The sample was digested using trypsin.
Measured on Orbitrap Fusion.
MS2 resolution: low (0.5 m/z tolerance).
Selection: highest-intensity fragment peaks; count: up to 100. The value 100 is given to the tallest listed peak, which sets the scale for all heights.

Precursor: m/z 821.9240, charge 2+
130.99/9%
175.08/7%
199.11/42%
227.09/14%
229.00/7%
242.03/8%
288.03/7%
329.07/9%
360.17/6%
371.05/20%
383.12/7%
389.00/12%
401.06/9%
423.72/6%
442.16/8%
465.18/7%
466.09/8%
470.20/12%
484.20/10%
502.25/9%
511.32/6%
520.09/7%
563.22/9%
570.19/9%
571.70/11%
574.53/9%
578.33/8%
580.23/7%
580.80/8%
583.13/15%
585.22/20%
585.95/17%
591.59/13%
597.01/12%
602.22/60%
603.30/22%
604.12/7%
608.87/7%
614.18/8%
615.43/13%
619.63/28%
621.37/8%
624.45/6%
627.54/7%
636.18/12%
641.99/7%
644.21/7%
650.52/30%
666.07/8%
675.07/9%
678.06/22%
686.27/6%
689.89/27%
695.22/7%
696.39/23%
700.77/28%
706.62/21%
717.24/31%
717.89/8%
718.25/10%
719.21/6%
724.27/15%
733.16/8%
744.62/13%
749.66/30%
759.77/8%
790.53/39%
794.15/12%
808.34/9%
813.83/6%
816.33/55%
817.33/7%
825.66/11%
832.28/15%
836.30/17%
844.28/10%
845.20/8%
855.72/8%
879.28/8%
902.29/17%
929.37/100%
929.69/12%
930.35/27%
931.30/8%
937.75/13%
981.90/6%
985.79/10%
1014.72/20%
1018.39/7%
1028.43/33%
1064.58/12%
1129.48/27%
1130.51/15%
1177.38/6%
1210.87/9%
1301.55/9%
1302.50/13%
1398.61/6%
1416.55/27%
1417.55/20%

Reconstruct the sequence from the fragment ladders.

Precursor: m/z 821.9240; charge: 2+; neutral mass: 1641.833 Da.

The y ions, taken from the C-terminus, build up from water plus a proton (19.018):
y1 175.08: +156.06 = R
y3 360.17: +185.09 = a gap that could be A + N, or G + K/Q
y5 602.22: +242.05 = a gap that could be E + L/I, or K/Q + N
y6 717.24: +115.02 = D
y7 816.33: +99.09 = V
y8 929.37: +113.04 = L/I
y9 1028.43: +99.06 = V
y10 1129.48: +101.05 = T
y12 1301.55: +172.07 = a gap that could be A + T, or D + G
y13 1416.55: +115.00 = D
From the final y ion to the whole peptide (MH+): 226.29 = a gap that could be E + P, or L/I + L/I

The steps fix (226.29 Da)D(172.07 Da)TVLVD(242.05 Da)(185.09 Da)R, where a mass stands for residues that they leave open. L is written for L/I.

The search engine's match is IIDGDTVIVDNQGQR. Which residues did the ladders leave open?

II accounts for the 226.29 gap (calc. 226.168).
GD accounts for the 172.07 gap (calc. 172.048).
NQ accounts for the 242.05 gap (calc. 242.102).
GQ accounts for the 185.09 gap (calc. 185.080).
Total: 1641.832 Da calculated, 1641.833 Da from the precursor.

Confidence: secure
Assigned peaks: 175.08 y1 | 360.17 y3 | 602.22 y5 | 717.24 y6 | 816.33 y7 | 929.37 y8 | 465.18 y8^2 | 1028.43 y9 | 1129.48 y10 | 1301.55 y12 | 1416.55 y13 | 227.09 b2 | 470.20 y4-H2O | 585.22 y5-NH3 | 1398.61 y13-H2O | 199.11 a2 | 371.05 a4 | 686.27 a7 | 603.30 y5 13C | 817.33 y7 13C | 1130.51 y10 13C | 1417.55 y13 13C